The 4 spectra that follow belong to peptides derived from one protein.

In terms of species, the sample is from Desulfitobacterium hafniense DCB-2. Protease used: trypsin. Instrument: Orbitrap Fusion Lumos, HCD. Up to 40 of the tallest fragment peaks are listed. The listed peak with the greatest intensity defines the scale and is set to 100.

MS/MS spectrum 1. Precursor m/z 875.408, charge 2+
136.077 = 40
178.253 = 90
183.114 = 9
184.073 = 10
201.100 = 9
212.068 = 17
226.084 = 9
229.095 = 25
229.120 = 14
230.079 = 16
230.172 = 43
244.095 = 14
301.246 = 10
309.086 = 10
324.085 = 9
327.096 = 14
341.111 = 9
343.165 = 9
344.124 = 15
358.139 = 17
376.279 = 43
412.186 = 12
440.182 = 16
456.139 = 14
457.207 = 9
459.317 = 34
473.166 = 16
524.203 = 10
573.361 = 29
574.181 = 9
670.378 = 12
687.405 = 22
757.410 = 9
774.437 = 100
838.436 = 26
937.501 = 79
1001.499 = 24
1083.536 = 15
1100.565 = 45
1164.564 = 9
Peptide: IDNNEYYSNNM[Oxidation]K[TMT6plex] (99%)
What each peak is:
| m/z | ion |
|---|---|
| 376.28 | y1 |
| 838.44 | y5 |
| 1001.50 | y6 |
| 1164.56 | y7 |
| 229.12 | b2 |
| 343.17 | b3 |
| 457.21 | b4 |
| 459.32 | y2-CH4SO |
| 573.36 | y3-CH4SO |
| 687.41 | y4-CH4SO |
| 774.44 | y5-CH4SO |
| 937.50 | y6-CH4SO |
| 1100.57 | y7-CH4SO |
| 440.18 | b4-NH3 |
| 344.12 | internal-DNN |
| 358.14 | internal-NNE |
| 473.17 | internal-DNNE |
| 136.08 | imm Y |
| 230.17 | tag ion |

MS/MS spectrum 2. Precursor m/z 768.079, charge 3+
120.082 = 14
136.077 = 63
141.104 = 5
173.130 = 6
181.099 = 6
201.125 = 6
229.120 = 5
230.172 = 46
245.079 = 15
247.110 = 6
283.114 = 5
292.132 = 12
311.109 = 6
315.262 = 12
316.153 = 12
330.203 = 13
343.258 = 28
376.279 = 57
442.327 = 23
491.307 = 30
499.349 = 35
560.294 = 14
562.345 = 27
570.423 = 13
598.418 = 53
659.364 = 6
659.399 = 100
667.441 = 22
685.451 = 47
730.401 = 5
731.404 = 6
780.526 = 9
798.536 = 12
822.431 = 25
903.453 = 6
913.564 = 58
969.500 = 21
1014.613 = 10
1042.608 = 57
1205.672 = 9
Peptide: [TMT6plex]-IVGVSLDEYQFM[Dioxidation]PADK[TMT6plex] (90%)
What each peak is:
| m/z | ion |
|---|---|
| 376.28 | y1 |
| 491.31 | y2 |
| 562.35 | y3 |
| 659.40 | y4 |
| 330.20 | y4^2 |
| 822.43 | y5 |
| 969.50 | y6 |
| 343.26 | b1 |
| 442.33 | b2 |
| 499.35 | b3 |
| 598.42 | b4 |
| 685.45 | b5 |
| 798.54 | b6 |
| 913.56 | b7 |
| 1042.61 | b8 |
| 1205.67 | b9 |
| 667.44 | b5-H2O |
| 780.53 | b6-H2O |
| 315.26 | a1 |
| 570.42 | a4 |
| 1014.61 | a8 |
| 173.13 | internal-SL-CO |
| 201.13 | internal-SL |
| 229.12 | internal-LD |
| 245.08 | internal-DE |
| 283.11 | internal-FM[Dioxidation]-CO |
| 292.13 | internal-YQ |
| 311.11 | internal-FM[Dioxidation] |
| 316.15 | internal-SLD |
| 120.08 | imm F |
| 136.08 | imm Y |
| 230.17 | tag ion |

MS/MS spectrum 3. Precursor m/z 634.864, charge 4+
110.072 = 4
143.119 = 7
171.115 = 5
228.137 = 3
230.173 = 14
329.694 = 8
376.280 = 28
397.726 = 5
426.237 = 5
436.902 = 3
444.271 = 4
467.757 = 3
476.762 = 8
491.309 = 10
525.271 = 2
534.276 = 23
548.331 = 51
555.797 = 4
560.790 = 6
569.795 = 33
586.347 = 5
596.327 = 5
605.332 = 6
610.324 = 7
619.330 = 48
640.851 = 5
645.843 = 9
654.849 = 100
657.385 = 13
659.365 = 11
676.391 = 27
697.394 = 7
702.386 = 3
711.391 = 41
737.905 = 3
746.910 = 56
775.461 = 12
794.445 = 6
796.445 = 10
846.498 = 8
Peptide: [TMT6plex]-VDAAAHGTN[Deamidated]AVAIAVVAVQGDK[TMT6plex] (99%)
What each peak is:
| m/z | ion |
|---|---|
| 376.28 | y1 |
| 491.31 | y2 |
| 548.33 | y3 |
| 676.39 | y4 |
| 775.46 | y5 |
| 846.50 | y6 |
| 444.27 | b2 |
| 586.35 | b4 |
| 657.39 | b5 |
| 794.45 | b6 |
| 397.73 | b6^2 |
| 426.24 | b7^2 |
| 476.76 | b8^2 |
| 534.28 | b9^2 |
| 569.80 | b10^2 |
| 619.33 | b11^2 |
| 654.85 | b12^2 |
| 711.39 | b13^2 |
| 746.91 | b14^2 |
| 796.45 | b15^2 |
| 659.37 | y4-NH3 |
| 329.69 | y4-H2O^2 |
| 467.76 | b8-H2O^2 |
| 525.27 | b9-H2O^2 |
| 560.79 | b10-H2O^2 |
| 610.32 | b11-H2O^2 |
| 645.84 | b12-H2O^2 |
| 702.39 | b13-H2O^2 |
| 737.91 | b14-H2O^2 |
| 143.12 | internal-AV-CO |
| 171.12 | internal-AV |
| 228.14 | internal-VQ |
| 110.07 | imm H |
| 230.17 | tag ion |

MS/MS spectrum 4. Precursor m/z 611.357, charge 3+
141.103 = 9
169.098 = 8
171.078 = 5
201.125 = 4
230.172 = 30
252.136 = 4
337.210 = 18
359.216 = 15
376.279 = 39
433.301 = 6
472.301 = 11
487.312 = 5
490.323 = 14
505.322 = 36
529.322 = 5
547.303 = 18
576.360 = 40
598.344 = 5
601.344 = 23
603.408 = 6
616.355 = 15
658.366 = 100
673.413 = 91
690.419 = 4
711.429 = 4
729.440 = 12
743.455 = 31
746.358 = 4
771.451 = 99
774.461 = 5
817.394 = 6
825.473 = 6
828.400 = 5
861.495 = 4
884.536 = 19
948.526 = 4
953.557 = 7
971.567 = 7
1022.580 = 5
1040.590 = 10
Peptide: [TMT6plex]-ELEGILSSTPAEK[TMT6plex] (99%)
What each peak is:
| m/z | ion |
|---|---|
| 376.28 | y1 |
| 505.32 | y2 |
| 576.36 | y3 |
| 673.41 | y4 |
| 337.21 | y4^2 |
| 774.46 | y5 |
| 861.50 | y6 |
| 948.53 | y7 |
| 359.22 | b1 |
| 472.30 | b2 |
| 601.34 | b3 |
| 658.37 | b4 |
| 771.45 | b5 |
| 884.54 | b6 |
| 971.57 | b7 |
| 487.31 | y2-H2O |
| 953.56 | b7-H2O |
| 1040.59 | b8-H2O |
| 743.46 | a5 |
| 141.10 | internal-PA-CO |
| 169.10 | internal-PA |
| 201.13 | internal-LS |
| 230.17 | tag ion |

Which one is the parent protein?
Uncharacterized protein (Dhaf_3720, B8FRH6).

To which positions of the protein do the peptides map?
VDAAAHGTNAVAIAVVAVQGDK (41-62), IVGVSLDEYQFMPADK (63-78), IDNNEYYSNNMK (104-115), ELEGILSSTPAEK (142-154).

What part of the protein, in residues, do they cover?
Residues covered: 63; residues in the protein: 183; coverage: 34%.